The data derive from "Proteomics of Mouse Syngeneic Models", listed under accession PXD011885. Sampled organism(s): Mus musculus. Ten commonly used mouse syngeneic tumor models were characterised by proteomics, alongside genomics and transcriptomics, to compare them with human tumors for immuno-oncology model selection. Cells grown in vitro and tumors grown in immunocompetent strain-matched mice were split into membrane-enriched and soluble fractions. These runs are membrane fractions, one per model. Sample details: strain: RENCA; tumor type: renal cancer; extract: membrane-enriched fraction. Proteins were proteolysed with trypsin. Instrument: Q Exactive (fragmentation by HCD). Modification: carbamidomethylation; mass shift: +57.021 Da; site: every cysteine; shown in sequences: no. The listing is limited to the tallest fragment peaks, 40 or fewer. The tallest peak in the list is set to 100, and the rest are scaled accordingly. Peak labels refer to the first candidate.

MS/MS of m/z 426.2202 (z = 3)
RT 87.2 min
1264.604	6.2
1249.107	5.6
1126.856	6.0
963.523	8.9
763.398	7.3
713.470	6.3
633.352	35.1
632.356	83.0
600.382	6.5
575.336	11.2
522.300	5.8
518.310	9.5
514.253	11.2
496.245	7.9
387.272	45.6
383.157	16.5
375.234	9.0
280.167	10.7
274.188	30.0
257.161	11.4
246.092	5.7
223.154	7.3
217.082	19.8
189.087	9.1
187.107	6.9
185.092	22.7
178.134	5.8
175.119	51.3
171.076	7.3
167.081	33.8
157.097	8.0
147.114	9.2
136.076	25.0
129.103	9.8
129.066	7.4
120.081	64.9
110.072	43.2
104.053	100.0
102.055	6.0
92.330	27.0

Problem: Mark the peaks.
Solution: [(104.053, "immonium M"), (157.097, "int. PS-CO"), (167.081, "int. PS-H2O"), (175.119, "y1"), (185.092, "int. PS"), (189.087, "a2"), (217.082, "b2"), (246.092, "int. MGG"), (257.161, "y2-NH3"), (274.188, "y2"), (383.157, "b4-H2O"), (387.272, "y3"), (496.245, "b5-H2O"), (514.253, "b5"), (518.310, "y4"), (575.336, "y5"), (632.356, "y6"), (763.398, "y7"), (963.523, "y9")]

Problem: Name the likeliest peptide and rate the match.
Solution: TDPSIMGGMIVR [99%]

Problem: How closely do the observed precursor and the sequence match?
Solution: Theoretical m/z 426.2178; mass error +5.7 ppm.

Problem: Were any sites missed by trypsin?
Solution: There are none.

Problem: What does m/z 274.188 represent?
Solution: m/z 274.188 is due to y2, that is, the last 2 residues (VR), charge 1+.

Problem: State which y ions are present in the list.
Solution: y1, y2, y3, y4, y5, y6, y7 and y9.